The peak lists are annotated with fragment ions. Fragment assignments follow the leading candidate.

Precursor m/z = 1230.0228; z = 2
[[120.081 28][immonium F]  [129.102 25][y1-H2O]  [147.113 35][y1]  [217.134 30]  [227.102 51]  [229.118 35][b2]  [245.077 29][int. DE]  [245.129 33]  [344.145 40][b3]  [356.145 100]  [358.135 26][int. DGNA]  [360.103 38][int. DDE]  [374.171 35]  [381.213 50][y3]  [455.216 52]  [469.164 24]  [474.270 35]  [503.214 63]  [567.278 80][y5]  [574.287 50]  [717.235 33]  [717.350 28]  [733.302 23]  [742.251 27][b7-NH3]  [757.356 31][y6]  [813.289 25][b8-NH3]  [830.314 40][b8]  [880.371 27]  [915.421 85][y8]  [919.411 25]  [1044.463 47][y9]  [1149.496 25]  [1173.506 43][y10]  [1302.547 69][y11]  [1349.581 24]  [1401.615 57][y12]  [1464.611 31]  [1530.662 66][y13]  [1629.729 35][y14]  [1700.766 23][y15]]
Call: IDDEDGNAVEVEEEGTW[Trp->Kynurenin]GESFK - 90%
Theoretical neutral mass: 2458.0296 Da | Precursor mass error: +0.6 ppm | Intensity explained: 58% | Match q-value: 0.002 | Measured neutral mass: 2458.031 Da | Order not shown by the fragments: I1-D2, E4-N7, G15-T16, G18-E19, S20-F21

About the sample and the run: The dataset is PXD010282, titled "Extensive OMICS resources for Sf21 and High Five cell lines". Species in the dataset: Spodoptera frugiperda and Trichoplusia ni. The sample: strain: Sf21; material: cells; extract: tryptic peptides, high pH reversed-phase prefractionated; method: MaxQuant Andromeda peak list, HCD FTMS. Enzyme used for proteolysis: trypsin. Peaks come from MaxQuant's processed lists, in which most multiply charged fragments are given as 1+.